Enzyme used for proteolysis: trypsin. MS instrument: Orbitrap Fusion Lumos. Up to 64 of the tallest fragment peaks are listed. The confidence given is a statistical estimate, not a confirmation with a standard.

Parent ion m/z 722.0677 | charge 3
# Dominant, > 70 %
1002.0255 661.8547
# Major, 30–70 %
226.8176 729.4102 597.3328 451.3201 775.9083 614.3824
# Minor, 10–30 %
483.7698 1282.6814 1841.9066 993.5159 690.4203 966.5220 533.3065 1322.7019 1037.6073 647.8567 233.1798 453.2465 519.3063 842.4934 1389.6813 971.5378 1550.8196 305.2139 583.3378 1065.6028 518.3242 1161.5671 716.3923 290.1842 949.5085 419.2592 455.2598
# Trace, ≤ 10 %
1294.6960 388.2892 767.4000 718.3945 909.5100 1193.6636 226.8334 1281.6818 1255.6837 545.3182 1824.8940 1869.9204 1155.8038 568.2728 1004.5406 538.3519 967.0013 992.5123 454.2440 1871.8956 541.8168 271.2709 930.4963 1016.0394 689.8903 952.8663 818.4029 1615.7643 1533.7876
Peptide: (+304.21)-RFTAEGVQEIDYK(+304.21)
Chance of being right: 99%
Modified residues: a TMTpro tag on the N-terminus and a TMTpro tag on K13 | Formula: C85[13C]14H156N20[15N]4O29 | Calculated mass: 2163.1821 Da | Precursor mass error: -0.4 ppm | Explained intensity: 51% | Backbone bonds with an ion: 8 of 12 | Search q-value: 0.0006 | Measured neutral mass: 2163.181 Da
Annotated peaks:
305.2139: intact tag
451.3201: y(1)
455.2598: b(5)^2+
483.7698: b(6)^2+
533.3065: b(7)^2+
597.3328: b(8)^2+
614.3824: y(2)
661.8547: b(9)^2+
716.3923: p-17^3+
718.3945: b(10)^2+
729.4102: y(3)
767.4000: b(11)-17^2+
775.9083: b(11)^2+
842.4934: y(4)
909.5100: b(5)
949.5085: b(6)-17
971.5378: y(5)
1037.6073: a(7)
1065.6028: b(7)
1193.6636: b(8)
1255.6837: y(8)
1322.7019: b(9)
1533.7876: b(11)-17
1550.8196: b(11)